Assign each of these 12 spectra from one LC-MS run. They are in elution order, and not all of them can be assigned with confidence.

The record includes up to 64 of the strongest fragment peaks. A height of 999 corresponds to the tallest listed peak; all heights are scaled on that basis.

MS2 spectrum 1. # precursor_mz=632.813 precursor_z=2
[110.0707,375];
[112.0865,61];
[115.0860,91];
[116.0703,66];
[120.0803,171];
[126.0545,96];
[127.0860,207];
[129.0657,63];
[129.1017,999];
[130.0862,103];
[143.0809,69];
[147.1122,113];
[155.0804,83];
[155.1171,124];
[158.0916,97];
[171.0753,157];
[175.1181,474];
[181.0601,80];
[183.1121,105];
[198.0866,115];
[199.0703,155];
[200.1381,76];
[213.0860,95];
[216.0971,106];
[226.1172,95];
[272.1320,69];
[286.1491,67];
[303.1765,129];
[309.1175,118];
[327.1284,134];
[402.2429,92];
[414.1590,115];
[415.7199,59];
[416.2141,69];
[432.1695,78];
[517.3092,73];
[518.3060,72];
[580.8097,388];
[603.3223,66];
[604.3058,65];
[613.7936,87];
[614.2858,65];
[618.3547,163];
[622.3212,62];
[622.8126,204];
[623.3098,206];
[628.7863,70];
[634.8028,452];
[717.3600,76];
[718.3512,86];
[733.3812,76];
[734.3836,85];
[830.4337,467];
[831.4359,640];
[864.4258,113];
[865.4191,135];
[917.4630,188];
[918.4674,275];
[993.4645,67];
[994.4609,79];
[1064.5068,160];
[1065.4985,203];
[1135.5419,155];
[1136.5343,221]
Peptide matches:
1. KAAEFN[Deamidated]SNLNR: 0.45
2. KAAEFNSN[Deamidated]LNR: 0.35
3. KAAEFNSNLN[Deamidated]R: 0.15
Precursor neutral mass: 1263.611 Da
Explained peaks for the leading candidate: 175.1181 -> y(1)+ +R, 402.2429 -> y(3)+ +LN, 603.3223 -> y(5)+ +SN, 718.3512 -> y(6)+ +N[Deamidated], 865.4191 -> y(7)+ +F, 994.4609 -> y(8)+ +E, 1065.4985 -> y(9)+ +A, 1136.5343 -> y(10)+ +A, 200.1381 -> b(2)+ +KA, 158.0916 -> y(1)-NH3+, 183.1121 -> b(2)-NH3+, 112.0865 -> imm. R-NH3, 120.0803 -> imm. F

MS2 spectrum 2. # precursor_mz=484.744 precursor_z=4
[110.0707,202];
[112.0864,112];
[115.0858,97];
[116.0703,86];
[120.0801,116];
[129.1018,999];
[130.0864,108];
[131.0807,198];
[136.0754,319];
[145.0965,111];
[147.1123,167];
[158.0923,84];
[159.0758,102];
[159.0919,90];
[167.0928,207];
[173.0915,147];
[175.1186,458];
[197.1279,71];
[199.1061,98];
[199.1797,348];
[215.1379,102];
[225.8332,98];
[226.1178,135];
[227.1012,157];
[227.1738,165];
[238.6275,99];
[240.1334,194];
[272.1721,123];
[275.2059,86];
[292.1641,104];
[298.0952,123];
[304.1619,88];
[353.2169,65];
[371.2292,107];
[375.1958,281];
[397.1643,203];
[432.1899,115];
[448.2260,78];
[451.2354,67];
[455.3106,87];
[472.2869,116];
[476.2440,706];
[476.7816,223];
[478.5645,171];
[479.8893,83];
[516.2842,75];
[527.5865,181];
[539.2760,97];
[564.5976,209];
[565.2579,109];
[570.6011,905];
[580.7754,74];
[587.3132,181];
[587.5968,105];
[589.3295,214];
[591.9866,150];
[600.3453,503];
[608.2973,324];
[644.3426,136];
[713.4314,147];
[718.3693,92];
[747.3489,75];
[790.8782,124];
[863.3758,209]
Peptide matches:
1. LLETTDRPDGH[Carbamidomethyl]QNNLR: 0.35
2. anything else: 0.65
Precursor neutral mass: 1934.947 Da
Explained peaks: 175.1186 -> y(1)+ +R, 516.2842 -> y(4)+ +NNL, 644.3426 -> y(5)+ +Q, 448.2260 -> y(7)++ +GH[Carbamidomethyl], 790.8782 -> y(13)++, 527.5865 -> y(13)+++, 570.6011 -> y(14)+++ +E, 608.2973 -> y(15)+++ +L, 227.1738 -> b(2)+ +LL, 158.0923 -> y(1)-NH3+, 199.1797 -> a(2)+, 110.0707 -> imm. H, 112.0864 -> imm. R-NH3

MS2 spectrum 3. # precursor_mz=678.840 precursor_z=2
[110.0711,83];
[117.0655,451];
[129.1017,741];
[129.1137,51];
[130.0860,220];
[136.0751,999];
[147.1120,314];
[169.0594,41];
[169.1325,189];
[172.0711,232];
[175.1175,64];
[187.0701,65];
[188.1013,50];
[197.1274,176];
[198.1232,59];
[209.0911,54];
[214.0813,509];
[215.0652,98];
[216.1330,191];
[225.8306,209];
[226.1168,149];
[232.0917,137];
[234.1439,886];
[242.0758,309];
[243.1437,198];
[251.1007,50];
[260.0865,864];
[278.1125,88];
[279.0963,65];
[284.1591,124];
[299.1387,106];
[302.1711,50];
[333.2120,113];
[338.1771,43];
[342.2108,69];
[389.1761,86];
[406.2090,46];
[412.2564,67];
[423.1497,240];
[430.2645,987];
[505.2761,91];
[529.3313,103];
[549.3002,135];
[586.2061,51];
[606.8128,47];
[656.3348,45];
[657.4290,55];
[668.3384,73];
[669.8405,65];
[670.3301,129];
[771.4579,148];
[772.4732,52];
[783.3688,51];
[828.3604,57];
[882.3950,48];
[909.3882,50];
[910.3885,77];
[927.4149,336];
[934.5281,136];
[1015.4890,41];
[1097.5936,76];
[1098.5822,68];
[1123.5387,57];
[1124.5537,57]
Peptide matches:
1. [Carbamidomethyl]-SDYYNKVPVSK: 0.85
2. anything else: 0.15
Modified residues: carbamidomethylation on the N-terminus
Molecular formula: C61H93N15O20
Monoisotopic mass: 1355.6721 Da
Matched intensity: 77%
Precursor neutral mass: 1355.665 Da
Stretches of unproven order: none
Explained peaks: 147.1120 -> y(1)+ +K, 234.1439 -> y(2)+ +S, 333.2120 -> y(3)+ +V, 430.2645 -> y(4)+ +P, 529.3313 -> y(5)+ +V, 657.4290 -> y(6)+ +K, 934.5281 -> y(8)+ +YN, 1097.5936 -> y(9)+ +Y, 549.3002 -> y(9)++, 606.8128 -> y(10)++ +D, 260.0865 -> b(2)+ +[Carbamidomethyl]-SD, 423.1497 -> b(3)+ +Y, 586.2061 -> b(4)+ +Y, 927.4149 -> b(7)+ +NKV, 1123.5387 -> b(9)+ +PV, 129.1017 -> y(1)-H2O+, 130.0860 -> y(1)-NH3+, 216.1330 -> y(2)-H2O+, 412.2564 -> y(4)-H2O+, 242.0758 -> b(2)-H2O+, 910.3885 -> b(7)-NH3+, 117.0655 -> a(1)+, 232.0917 -> a(2)+, 669.8405 -> parent-H2O++, 670.3301 -> parent-NH3++, 169.1325 -> int VP-CO, 197.1274 -> int VP, 243.1437 -> int NK, 251.1007 -> int DY-CO, 278.1125 -> int YN, 279.0963 -> int DY, 284.1591 -> int PVS, 342.2108 -> int NKV, 406.2090 -> int YNK, 505.2761 -> int YNKV, 136.0751 -> imm. Y

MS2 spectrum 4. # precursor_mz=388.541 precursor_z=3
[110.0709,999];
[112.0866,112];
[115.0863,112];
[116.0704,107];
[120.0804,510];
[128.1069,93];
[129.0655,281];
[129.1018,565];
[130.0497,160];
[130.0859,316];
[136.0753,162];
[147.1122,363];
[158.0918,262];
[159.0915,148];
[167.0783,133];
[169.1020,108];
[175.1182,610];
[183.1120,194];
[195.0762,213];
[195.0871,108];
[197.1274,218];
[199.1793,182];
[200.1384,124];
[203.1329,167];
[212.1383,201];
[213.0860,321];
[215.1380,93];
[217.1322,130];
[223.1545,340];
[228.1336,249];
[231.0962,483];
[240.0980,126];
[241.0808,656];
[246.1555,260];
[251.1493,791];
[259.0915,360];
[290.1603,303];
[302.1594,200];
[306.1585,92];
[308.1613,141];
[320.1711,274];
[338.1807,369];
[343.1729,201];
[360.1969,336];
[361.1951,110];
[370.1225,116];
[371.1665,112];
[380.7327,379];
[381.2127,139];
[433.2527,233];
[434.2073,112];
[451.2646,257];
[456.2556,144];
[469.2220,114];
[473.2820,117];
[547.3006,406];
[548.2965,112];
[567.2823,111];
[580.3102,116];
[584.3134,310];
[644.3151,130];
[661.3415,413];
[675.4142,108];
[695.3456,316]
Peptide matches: no peptide assigned
Precursor neutral mass: 1162.601 Da

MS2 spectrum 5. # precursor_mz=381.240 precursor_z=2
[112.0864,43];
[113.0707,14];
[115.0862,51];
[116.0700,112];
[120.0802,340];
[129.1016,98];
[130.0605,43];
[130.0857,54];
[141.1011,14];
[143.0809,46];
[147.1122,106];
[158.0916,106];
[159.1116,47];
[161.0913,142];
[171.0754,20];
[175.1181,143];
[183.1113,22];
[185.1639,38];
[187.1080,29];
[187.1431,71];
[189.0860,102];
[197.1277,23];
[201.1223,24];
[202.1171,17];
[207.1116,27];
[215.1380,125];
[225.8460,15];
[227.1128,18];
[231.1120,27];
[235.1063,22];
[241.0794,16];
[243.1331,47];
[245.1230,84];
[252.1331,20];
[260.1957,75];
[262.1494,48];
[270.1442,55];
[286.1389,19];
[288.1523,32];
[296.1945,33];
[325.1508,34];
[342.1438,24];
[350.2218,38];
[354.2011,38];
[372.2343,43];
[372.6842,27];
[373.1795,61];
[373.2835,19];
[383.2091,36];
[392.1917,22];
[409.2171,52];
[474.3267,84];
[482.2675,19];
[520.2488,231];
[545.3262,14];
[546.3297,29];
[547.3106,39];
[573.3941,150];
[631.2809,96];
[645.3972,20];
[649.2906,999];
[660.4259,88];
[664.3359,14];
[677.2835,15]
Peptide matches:
1. TSVTLLK: 0.99
Modified residues: none
Molecular formula: C34H64N8O11
Monoisotopic mass: 760.4695 Da
Matched intensity: 23%
Precursor neutral mass: 760.465 Da
Stretches of unproven order: none
Explained peaks: 147.1122 -> y(1)+ +K, 260.1957 -> y(2)+ +L, 373.2835 -> y(3)+ +L, 474.3267 -> y(4)+ +T, 573.3941 -> y(5)+ +V, 660.4259 -> y(6)+ +S, 189.0860 -> b(2)+ +TS, 288.1523 -> b(3)+ +V, 129.1016 -> y(1)-H2O+, 130.0857 -> y(1)-NH3+, 171.0754 -> b(2)-H2O+, 270.1442 -> b(3)-H2O+, 161.0913 -> a(2)+, 372.2343 -> parent-H2O++

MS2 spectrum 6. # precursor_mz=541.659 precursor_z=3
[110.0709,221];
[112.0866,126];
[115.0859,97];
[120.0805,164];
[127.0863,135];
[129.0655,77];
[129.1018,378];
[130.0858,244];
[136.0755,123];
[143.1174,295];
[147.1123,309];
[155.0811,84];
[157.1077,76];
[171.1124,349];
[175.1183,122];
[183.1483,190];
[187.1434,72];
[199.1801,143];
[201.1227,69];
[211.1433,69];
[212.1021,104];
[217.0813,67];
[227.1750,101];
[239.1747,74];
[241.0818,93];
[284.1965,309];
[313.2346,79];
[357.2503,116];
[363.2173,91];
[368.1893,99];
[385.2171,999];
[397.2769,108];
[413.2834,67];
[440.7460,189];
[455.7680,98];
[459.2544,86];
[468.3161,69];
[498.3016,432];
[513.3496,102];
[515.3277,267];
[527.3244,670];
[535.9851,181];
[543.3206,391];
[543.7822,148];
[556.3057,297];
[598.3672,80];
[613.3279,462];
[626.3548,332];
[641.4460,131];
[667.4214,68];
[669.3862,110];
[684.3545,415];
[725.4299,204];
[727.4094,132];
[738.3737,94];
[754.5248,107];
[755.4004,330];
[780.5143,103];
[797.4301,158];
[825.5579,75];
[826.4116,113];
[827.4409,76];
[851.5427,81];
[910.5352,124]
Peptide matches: not identified
Precursor neutral mass: 1621.955 Da

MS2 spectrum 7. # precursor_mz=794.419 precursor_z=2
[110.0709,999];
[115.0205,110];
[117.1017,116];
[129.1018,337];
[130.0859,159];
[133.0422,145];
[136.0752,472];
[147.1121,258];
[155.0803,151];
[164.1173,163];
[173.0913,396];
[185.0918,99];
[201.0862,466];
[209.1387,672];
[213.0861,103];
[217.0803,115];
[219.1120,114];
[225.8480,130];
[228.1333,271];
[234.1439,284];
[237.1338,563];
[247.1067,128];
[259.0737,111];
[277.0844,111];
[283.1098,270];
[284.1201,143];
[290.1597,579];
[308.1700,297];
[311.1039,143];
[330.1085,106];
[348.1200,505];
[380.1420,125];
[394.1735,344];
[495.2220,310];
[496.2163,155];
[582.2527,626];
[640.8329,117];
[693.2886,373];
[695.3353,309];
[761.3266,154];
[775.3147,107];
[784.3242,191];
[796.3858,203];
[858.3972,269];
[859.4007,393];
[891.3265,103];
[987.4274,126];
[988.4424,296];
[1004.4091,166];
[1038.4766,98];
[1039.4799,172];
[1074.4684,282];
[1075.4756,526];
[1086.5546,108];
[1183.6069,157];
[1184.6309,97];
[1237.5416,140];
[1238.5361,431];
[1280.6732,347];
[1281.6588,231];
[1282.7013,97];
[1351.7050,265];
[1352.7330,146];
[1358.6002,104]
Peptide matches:
1. HVAPPPGIVEIDSEK: 0.80
2. anything else: 0.20
Precursor neutral mass: 1586.823 Da
Explained peaks: 147.1121 -> y(1)+ +K, 1086.5546 -> y(10)+, 1183.6069 -> y(11)+ +P, 1280.6732 -> y(12)+ +P, 640.8329 -> y(12)++, 1351.7050 -> y(13)+ +A, 237.1338 -> b(2)+ +HV, 308.1700 -> b(3)+ +A, 129.1018 -> y(1)-H2O+, 130.0859 -> y(1)-NH3+, 290.1597 -> b(3)-H2O+, 209.1387 -> a(2)+, 110.0709 -> imm. H

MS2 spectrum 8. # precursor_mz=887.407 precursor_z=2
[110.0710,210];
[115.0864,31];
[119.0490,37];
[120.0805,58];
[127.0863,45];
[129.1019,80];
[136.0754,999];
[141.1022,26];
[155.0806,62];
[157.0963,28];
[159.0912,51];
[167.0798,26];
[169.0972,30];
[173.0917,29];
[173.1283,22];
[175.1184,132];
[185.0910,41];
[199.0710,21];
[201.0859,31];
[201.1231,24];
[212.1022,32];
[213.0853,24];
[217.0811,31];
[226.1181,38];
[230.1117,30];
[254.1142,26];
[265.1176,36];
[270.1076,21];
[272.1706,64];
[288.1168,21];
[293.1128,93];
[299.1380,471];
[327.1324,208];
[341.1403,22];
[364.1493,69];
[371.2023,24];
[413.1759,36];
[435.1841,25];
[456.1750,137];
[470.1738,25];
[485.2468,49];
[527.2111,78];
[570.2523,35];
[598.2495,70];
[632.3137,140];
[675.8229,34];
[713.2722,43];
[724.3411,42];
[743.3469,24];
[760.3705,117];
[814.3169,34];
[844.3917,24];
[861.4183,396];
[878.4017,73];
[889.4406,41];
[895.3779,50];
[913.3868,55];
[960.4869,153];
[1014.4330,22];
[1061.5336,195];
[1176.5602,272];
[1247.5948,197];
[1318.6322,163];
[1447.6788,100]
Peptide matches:
1. YYEAADTVTQFD[Dehydrated]NVR: 0.90
Modified residues: dehydration on D12
Molecular formula: C79H112N20O27
Monoisotopic mass: 1772.8006 Da
Matched intensity: 83%
Precursor neutral mass: 1772.799 Da
Stretches of unproven order: D12-V14
Explained peaks: 175.1184 -> y(1)+ +R, 485.2468 -> y(4)+ +D[Dehydrated]NV, 632.3137 -> y(5)+ +F, 760.3705 -> y(6)+ +Q, 861.4183 -> y(7)+ +T, 960.4869 -> y(8)+ +V, 1061.5336 -> y(9)+ +T, 1176.5602 -> y(10)+ +D, 1247.5948 -> y(11)+ +A, 1318.6322 -> y(12)+ +A, 1447.6788 -> y(13)+ +E, 724.3411 -> y(13)++, 327.1324 -> b(2)+ +YY, 456.1750 -> b(3)+ +E, 527.2111 -> b(4)+ +A, 598.2495 -> b(5)+ +A, 713.2722 -> b(6)+ +D, 814.3169 -> b(7)+ +T, 913.3868 -> b(8)+ +V, 1014.4330 -> b(9)+ +T, 371.2023 -> y(3)-NH3+, 743.3469 -> y(6)-NH3+, 844.3917 -> y(7)-NH3+, 895.3779 -> b(8)-H2O+, 299.1380 -> a(2)+, 570.2523 -> a(5)+, 878.4017 -> parent-H2O++, 173.0917 -> int EA-CO, 173.1283 -> int TV-CO, 199.0710 -> int DT-H2O, 201.0859 -> int EA, 201.1231 -> int TV, 212.1022 -> int TQ-H2O, 217.0811 -> int DT, 230.1117 -> int TQ, 265.1176 -> int YE-CO, 270.1076 -> int ADT-H2O, 288.1168 -> int ADT, 293.1128 -> int YE, 364.1493 -> int YEA, 435.1841 -> int YEAA, 120.0805 -> imm. F, 136.0754 -> imm. Y

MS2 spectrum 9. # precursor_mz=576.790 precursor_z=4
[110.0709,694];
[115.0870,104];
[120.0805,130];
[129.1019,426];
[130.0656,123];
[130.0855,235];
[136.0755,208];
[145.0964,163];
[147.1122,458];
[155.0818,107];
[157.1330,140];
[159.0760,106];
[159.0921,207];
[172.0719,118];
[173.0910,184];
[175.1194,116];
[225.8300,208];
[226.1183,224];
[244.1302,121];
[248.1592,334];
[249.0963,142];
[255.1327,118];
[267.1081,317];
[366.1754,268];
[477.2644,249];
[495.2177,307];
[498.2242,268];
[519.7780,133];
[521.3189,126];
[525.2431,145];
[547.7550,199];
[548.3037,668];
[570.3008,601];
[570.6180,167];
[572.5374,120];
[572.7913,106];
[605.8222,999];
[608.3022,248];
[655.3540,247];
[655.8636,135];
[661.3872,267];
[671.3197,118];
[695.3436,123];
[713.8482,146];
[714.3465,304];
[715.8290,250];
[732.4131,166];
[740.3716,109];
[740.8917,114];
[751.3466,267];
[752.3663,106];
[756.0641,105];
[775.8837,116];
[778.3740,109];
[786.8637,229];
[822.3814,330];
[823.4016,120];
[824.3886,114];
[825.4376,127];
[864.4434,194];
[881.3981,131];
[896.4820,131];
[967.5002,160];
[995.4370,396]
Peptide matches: no peptide assigned
Precursor neutral mass: 2303.131 Da

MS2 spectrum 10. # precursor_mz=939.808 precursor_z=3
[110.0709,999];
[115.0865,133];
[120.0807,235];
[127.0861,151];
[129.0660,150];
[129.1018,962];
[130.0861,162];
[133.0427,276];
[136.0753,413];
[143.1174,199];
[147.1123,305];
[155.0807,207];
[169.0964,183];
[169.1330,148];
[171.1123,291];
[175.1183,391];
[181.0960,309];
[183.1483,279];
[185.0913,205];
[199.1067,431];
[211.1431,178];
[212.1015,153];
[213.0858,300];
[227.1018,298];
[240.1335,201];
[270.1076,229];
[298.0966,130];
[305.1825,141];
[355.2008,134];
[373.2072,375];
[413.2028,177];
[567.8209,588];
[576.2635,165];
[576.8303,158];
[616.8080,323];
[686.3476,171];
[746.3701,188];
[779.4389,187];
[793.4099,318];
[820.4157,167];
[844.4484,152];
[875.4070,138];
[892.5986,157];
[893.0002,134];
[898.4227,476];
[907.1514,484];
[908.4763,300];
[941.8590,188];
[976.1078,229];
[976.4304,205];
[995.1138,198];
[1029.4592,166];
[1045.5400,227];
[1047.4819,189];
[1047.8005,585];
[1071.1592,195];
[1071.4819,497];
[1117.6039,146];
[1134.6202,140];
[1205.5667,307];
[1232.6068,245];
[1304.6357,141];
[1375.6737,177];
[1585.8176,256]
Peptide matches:
1. RRLS[Phospho]NLPTVDPIAVC[Carbamidomethyl]HELYNTIR: 0.95
Modified residues: phosphorylation on S4 and carbamidomethylation on C15
Molecular formula: C119H198N37O38PS
Monoisotopic mass: 2816.4157 Da
Matched intensity: 37%
Precursor neutral mass: 2816.402 Da
Stretches of unproven order: R1-L6, P7-D10, P11-I12, L18-I22
Explained peaks: 175.1183 -> y(1)+ +R, 779.4389 -> y(6)+, 908.4763 -> y(7)+ +E, 1045.5400 -> y(8)+ +H, 1205.5667 -> y(9)+ +C[Carbamidomethyl], 1304.6357 -> y(10)+ +V, 1375.6737 -> y(11)+ +A, 1585.8176 -> y(13)+ +PI, 793.4099 -> y(13)++, 820.4157 -> b(6)+, 1232.6068 -> b(10)+, 616.8080 -> b(10)++, 576.2635 -> b(4)-NH3+, 305.1825 -> b(5)-H3PO4++, 567.8209 -> b(10)-H3PO4++, 907.1514 -> parent-H3PO4+++, 413.2028 -> int PTVD, 110.0709 -> imm. H, 133.0427 -> imm. C(cam), 136.0753 -> imm. Y

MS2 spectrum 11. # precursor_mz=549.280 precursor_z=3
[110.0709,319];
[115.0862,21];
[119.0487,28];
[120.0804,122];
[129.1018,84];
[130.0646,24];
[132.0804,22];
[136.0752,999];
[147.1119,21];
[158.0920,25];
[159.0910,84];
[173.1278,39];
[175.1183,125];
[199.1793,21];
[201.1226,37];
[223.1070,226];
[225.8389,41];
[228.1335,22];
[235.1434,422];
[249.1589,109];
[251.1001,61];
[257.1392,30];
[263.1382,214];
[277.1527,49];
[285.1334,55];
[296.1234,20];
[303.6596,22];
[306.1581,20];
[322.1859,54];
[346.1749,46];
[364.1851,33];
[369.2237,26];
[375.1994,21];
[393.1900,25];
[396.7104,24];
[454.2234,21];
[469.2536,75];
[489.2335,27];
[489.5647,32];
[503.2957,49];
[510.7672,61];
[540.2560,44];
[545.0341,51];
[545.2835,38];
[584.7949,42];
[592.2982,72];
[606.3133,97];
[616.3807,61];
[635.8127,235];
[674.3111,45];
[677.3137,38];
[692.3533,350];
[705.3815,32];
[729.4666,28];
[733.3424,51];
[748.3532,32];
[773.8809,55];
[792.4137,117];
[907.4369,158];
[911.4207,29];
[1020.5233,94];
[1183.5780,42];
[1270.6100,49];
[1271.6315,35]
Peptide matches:
1. VYISYLDSVHFFR: 0.99
Modified residues: none
Molecular formula: C80H112N18O20
Monoisotopic mass: 1644.8300 Da
Matched intensity: 81%
Precursor neutral mass: 1644.818 Da
Stretches of unproven order: none
Explained peaks: 175.1183 -> y(1)+ +R, 322.1859 -> y(2)+ +F, 469.2536 -> y(3)+ +F, 606.3133 -> y(4)+ +H, 303.6596 -> y(4)++, 705.3815 -> y(5)+ +V, 792.4137 -> y(6)+ +S, 396.7104 -> y(6)++, 907.4369 -> y(7)+ +D, 454.2234 -> y(7)++, 1020.5233 -> y(8)+ +L, 510.7672 -> y(8)++, 1183.5780 -> y(9)+ +Y, 592.2982 -> y(9)++, 1270.6100 -> y(10)+ +S, 635.8127 -> y(10)++, 692.3533 -> y(11)++ +I, 773.8809 -> y(12)++ +Y, 263.1382 -> b(2)+ +VY, 158.0920 -> y(1)-NH3+, 235.1434 -> a(2)+, 173.1278 -> int IS-CO, 201.1226 -> int IS, 223.1070 -> int SY-CO, 249.1589 -> int YI-CO, 251.1001 -> int SY, 257.1392 -> int HF-CO, 277.1527 -> int YI, 285.1334 -> int HF, 346.1749 -> int YIS-H2O, 364.1851 -> int YIS, 110.0709 -> imm. H, 120.0804 -> imm. F, 136.0752 -> imm. Y

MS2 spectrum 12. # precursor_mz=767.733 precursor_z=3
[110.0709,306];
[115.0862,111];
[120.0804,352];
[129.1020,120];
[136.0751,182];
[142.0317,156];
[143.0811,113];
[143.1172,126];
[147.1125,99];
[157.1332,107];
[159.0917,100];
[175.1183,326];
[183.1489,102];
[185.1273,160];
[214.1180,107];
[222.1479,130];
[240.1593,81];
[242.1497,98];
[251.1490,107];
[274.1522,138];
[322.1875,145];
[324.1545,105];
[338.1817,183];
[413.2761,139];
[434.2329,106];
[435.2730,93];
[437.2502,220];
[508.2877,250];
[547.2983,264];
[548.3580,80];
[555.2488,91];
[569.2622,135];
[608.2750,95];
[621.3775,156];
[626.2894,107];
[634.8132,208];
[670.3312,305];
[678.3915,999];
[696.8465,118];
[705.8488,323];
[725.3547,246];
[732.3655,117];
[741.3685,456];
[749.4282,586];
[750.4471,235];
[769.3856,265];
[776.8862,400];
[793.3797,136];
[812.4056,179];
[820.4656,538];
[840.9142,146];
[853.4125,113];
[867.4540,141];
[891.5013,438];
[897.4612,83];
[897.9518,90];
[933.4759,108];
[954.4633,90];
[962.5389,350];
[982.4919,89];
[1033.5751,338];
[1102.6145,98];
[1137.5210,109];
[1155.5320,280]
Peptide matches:
1. AGGGGPGTAVGATGSGIAAAAAGLAVYR: 0.99
Modified residues: none
Molecular formula: C98H161N31O33
Monoisotopic mass: 2300.1873 Da
Matched intensity: 49%
Precursor neutral mass: 2300.177 Da
Stretches of unproven order: A1-T8, G11-A12, G14-G16, G23-L24
Explained peaks: 175.1183 -> y(1)+ +R, 338.1817 -> y(2)+ +Y, 437.2502 -> y(3)+ +V, 508.2877 -> y(4)+ +A, 678.3915 -> y(6)+ +GL, 749.4282 -> y(7)+ +A, 820.4656 -> y(8)+ +A, 891.5013 -> y(9)+ +A, 962.5389 -> y(10)+ +A, 1033.5751 -> y(11)+ +A, 555.2488 -> b(8)+, 626.2894 -> b(9)+ +A, 725.3547 -> b(10)+ +V, 853.4125 -> b(12)+ +GA, 954.4633 -> b(13)+ +T, 1155.5320 -> b(16)+ +GSG, 608.2750 -> b(9)-H2O+, 1137.5210 -> b(16)-H2O+, 115.0862 -> int AA-CO, 143.0811 -> int AA, 157.1332 -> int IA-CO, 185.1273 -> int IA, 214.1180 -> int AAA, 242.1497 -> int GIA, 136.0751 -> imm. Y

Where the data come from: The analysed material came from Homo sapiens. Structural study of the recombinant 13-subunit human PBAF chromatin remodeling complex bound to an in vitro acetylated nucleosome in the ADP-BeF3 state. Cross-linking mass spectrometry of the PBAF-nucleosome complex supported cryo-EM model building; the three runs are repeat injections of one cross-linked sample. Sample details: strain: Expi293F; material: purified recombinant PBAF complex bound to acetylated nucleosome; treatment: DSS cross-linking with ADP-BeF3. The digesting enzyme was trypsin. Instrument: Q Exactive (fragmentation by HCD).